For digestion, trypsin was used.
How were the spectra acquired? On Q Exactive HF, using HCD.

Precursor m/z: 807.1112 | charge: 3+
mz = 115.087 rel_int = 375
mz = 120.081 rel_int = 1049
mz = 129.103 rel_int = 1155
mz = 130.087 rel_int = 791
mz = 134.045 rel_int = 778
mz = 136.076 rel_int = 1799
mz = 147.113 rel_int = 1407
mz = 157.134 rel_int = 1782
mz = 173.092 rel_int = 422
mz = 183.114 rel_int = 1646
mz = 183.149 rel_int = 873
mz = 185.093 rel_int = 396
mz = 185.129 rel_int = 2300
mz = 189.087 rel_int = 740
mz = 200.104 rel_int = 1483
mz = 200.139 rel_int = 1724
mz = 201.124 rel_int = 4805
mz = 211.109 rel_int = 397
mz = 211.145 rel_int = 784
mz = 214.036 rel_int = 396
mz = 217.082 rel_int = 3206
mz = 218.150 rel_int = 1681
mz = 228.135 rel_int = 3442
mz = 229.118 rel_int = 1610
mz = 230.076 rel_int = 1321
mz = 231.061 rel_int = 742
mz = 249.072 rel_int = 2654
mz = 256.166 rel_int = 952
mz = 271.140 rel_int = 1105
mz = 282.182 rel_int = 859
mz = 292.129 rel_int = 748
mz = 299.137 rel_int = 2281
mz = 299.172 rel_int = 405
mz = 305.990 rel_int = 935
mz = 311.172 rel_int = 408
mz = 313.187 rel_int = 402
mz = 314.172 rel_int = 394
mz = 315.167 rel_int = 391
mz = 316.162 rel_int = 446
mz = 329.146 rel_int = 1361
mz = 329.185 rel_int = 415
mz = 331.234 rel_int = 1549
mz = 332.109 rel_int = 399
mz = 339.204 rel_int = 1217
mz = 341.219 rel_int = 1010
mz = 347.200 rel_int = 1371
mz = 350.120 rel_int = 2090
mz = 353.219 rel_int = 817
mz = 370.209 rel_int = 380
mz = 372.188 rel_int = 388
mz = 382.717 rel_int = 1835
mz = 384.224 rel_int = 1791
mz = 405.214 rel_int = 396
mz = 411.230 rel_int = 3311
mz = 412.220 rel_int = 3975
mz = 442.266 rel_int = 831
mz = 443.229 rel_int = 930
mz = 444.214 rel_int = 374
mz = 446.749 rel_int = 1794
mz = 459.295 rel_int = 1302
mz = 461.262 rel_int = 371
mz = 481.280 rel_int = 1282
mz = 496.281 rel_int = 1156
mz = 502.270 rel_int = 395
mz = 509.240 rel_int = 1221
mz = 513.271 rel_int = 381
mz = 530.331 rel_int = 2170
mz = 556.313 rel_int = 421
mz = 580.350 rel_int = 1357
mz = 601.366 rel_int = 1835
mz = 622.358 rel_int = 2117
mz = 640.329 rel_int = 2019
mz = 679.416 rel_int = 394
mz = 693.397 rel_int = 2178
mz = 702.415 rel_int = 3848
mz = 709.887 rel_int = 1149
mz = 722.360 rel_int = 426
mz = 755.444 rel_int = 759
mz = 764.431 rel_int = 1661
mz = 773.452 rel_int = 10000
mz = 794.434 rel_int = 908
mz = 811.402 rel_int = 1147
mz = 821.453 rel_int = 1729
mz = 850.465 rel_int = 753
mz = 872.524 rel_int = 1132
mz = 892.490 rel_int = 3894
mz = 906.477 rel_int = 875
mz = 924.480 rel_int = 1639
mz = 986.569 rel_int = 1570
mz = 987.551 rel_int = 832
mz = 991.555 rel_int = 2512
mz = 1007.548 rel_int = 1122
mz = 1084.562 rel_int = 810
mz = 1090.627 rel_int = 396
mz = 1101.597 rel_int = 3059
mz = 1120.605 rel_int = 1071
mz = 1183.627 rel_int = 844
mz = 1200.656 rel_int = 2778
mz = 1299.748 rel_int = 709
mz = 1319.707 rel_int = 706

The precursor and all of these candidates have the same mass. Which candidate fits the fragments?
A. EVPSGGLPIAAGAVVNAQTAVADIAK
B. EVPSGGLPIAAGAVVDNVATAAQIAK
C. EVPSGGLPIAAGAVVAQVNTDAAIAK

Answer: B
Ion types: b and y; matched: 11 for A, 17 for B and 10 for C.

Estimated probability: 99%
Labelled peaks: y1 147.11, y2 218.15, y3 331.23, y4 459.30, y5 530.33, y6 601.37, y7 702.42, y8 773.45, y9 872.52, y10 986.57, y11 1101.60, y12 1200.66, y13 1299.75, b2 229.12, b7 640.33, b9 850.47, b13 1120.61, y1-H2O 129.10, y1-NH3 130.09, y2-H2O 200.14, y4-NH3 442.27, y8-H2O 755.44, y11-NH3 1084.56, y12-NH3 1183.63, b2-H2O 211.11, b6-H2O 509.24, a2 201.12, internal-AAG 200.10, internal-GGL 228.14, internal-IAA 256.17, internal-AAQ 271.14, internal-PIA 282.18, internal-PSGG 299.14, internal-AGAV 299.17, internal-AQI 313.19, internal-VVD 314.17, internal-SGGL 315.17, internal-VDN 329.15, internal-PIAA 353.22, internal-TAAQ 372.19, internal-AAQI 384.22, internal-PSGGL 412.22, internal-PIAAGA 481.28